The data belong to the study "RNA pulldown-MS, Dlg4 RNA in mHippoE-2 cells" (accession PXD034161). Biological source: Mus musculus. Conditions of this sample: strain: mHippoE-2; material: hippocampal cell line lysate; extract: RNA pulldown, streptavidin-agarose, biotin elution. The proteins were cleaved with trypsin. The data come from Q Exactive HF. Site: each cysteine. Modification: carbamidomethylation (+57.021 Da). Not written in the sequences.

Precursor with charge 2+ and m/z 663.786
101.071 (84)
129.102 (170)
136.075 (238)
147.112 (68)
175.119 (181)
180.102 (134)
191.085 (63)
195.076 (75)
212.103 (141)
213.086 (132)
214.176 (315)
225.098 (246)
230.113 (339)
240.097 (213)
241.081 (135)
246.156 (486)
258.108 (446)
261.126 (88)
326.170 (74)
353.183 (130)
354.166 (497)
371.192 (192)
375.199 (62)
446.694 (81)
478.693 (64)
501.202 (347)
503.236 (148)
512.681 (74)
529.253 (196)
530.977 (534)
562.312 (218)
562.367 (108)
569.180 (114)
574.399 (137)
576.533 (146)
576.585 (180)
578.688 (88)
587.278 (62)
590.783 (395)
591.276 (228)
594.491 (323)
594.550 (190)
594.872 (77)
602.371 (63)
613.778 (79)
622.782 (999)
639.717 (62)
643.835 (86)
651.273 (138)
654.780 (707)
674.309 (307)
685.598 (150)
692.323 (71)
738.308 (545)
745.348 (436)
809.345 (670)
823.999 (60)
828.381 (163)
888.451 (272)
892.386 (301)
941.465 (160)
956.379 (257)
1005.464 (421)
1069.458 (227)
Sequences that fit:
* QELM[+15.9949]ASM[+15.9949]EEAR 99%
Modified residues: oxidation on M4 and oxidation on M7; Elemental formula: C51H87N15O22S2; Theoretical neutral mass: 1325.5592 Da; Intensity explained: 51%; Backbone bonds with an ion: 8 of 10; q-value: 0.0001; Protein match: Plectin (Plec, Q9QXS1); Neutral mass: 1325.557 Da; Residues whose order the peaks leave open: Q1-E2, M7-E8
What each peak is:
101.071 (84) (a1)
129.102 (170) (none)
136.075 (238) (none)
147.112 (68) (none)
175.119 (181) (y1)
180.102 (134) (none)
191.085 (63) (none)
195.076 (75) (none)
212.103 (141) (none)
213.086 (132) (none)
214.176 (315) (none)
225.098 (246) (none)
230.113 (339) (a2)
240.097 (213) (b2-H2O)
241.081 (135) (b2-NH3)
246.156 (486) (y2)
258.108 (446) (b2)
261.126 (88) (none)
326.170 (74) (none)
353.183 (130) (b3-H2O)
354.166 (497) (b3-NH3)
371.192 (192) (b3)
375.199 (62) (y3)
446.694 (81) (y8-CH4SO++)
478.693 (64) (y8++)
501.202 (347) (b4-NH3)
503.236 (148) (none)
512.681 (74) (none)
529.253 (196) (none)
530.977 (534) (none)
562.312 (218) (none)
562.367 (108) (none)
569.180 (114) (none)
574.399 (137) (none)
576.533 (146) (none)
576.585 (180) (none)
578.688 (88) (none)
587.278 (62) (y5-CH4SO)
590.783 (395) (none)
591.276 (228) (none)
594.491 (323) (none)
594.550 (190) (none)
594.872 (77) (none)
602.371 (63) (none)
613.778 (79) (none)
622.782 (999) (none)
639.717 (62) (none)
643.835 (86) (none)
651.273 (138) (y5)
654.780 (707) (precursor-H2O++)
674.309 (307) (y6-CH4SO)
685.598 (150) (none)
692.323 (71) (none)
738.308 (545) (y6)
745.348 (436) (y7-CH4SO)
809.345 (670) (y7)
823.999 (60) (none)
828.381 (163) (none)
888.451 (272) (none)
892.386 (301) (y8-CH4SO)
941.465 (160) (none)
956.379 (257) (y8)
1005.464 (421) (y9-CH4SO)
1069.458 (227) (y9)